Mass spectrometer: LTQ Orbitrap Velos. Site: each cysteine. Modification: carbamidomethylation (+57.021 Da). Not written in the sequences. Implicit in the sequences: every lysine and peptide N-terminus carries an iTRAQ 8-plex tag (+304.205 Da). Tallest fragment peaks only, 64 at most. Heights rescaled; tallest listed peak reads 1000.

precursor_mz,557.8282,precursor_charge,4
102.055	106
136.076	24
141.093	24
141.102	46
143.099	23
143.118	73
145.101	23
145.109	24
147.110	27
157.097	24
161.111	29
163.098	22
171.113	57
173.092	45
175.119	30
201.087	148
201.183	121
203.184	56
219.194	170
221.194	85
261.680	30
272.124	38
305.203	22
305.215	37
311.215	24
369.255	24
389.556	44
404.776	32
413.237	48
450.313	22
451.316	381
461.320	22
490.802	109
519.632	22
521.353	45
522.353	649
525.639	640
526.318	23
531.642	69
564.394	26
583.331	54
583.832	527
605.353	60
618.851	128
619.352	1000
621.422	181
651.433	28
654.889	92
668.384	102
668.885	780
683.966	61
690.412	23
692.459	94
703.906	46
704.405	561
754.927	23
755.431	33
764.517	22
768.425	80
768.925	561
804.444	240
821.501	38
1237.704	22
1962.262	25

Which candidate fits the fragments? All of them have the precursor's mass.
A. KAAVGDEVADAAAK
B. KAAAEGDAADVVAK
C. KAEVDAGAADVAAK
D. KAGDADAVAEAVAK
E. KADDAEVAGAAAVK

Option D, KAGDADAVAEAVAK. Matching the b and y ions to the spectrum gives 5 for A, 9 for B, 7 for C, 18 for D and 8 for E.

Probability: 0.99
Peak assignments: 619.35 (b_7++); 668.89 (b_8++); 522.35 (y_2); 704.41 (b_9++); 768.93 (b_10++); 583.83 (b_6++); 451.32 (y_1); 804.44 (b_11++); 621.42 (y_3); 201.09 (internal AE); 490.80 (b_4++); 102.06 (imm E); 692.46 (y_4); 143.12 (internal AV-CO); 171.11 (internal AV); 173.09 (internal AE-CO); 272.12 (internal AEA); 821.50 (y_5); 305.22 (intact tag); 404.78 (b_2++); 261.68 (y_2++); 311.22 (y_3++); 369.26 (b_1++); 526.32 (b_5++); 1237.70 (b_7)